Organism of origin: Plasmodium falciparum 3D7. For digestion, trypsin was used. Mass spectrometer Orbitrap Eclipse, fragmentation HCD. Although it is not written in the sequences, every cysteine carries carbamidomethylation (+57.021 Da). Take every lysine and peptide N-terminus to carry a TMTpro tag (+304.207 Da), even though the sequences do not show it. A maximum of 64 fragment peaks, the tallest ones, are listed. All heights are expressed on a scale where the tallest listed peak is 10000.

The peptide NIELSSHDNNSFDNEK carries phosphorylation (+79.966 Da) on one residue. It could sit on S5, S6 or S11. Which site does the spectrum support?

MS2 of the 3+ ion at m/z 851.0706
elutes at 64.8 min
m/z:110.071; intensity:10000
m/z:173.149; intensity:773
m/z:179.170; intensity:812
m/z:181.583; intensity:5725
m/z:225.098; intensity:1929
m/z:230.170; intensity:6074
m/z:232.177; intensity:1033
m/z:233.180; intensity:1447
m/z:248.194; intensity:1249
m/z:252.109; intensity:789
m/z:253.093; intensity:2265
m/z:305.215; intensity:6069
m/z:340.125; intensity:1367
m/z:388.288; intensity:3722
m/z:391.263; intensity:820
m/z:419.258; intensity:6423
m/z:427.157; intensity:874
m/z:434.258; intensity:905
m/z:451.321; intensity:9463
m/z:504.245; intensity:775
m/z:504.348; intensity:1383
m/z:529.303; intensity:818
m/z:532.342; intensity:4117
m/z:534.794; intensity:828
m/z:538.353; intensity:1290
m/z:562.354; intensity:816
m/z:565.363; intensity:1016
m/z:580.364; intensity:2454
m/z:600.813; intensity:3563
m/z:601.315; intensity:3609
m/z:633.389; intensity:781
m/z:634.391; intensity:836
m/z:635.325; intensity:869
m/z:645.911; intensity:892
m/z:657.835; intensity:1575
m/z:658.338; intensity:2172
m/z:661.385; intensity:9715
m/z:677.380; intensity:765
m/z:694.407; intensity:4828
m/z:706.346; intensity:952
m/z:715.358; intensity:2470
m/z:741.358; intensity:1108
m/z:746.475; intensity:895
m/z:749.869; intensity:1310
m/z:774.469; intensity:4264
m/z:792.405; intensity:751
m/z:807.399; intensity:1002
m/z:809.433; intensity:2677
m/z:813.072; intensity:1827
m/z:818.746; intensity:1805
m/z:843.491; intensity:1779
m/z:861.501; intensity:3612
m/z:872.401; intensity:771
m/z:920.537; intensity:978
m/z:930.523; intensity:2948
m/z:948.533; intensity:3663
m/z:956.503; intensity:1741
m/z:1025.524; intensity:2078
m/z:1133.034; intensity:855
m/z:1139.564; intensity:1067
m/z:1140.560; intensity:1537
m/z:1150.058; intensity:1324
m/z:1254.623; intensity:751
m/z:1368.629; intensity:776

Supporting ion data: b_8(2+) at 600.813, b_9(2+) at 657.835 and b_6 at 948.533. Fit: S11, not S6. For b_8(2+) at 600.813, b_5 at 861.501 and b_6 at 948.533, S11 gives a match and placement on S5 gives none. The modification sits at S11, so the peptide is NIELSSHDNNS(+79.97)FDNEK.

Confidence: 99%
Peak identities: y_1 (451.321) | y_2 (580.364) | y_3 (694.407) | y_4 (809.433) | y_5 (956.503) | b_1 (419.258) | b_2 (532.342) | b_3 (661.385) | b_4 (774.469) | b_5 (861.501) | b_6 (948.533) | b_8(2+) (600.813) | b_9(2+) (657.835) | y_2-H2O (562.354) | y_3-NH3 (677.380) | y_4-NH3 (792.405) | y_6-H3PO4 (1025.524) | y_7-H3PO4 (1139.564) | y_9-H3PO4 (1368.629) | b_5-H2O (843.491) | b_6-H2O (930.523) | b_10-NH3(2+) (706.346) | a_1 (391.263) | a_2 (504.348) | a_3 (633.389) | a_4 (746.475) | a_6 (920.537) | internal SH (225.098) | internal HD (253.093) | internal SHD (340.125) | internal SSHD (427.157) | imm. H (110.071) | whole tag (305.215) | b_8(2+)+i (601.315) | b_9(2+)+i (658.338)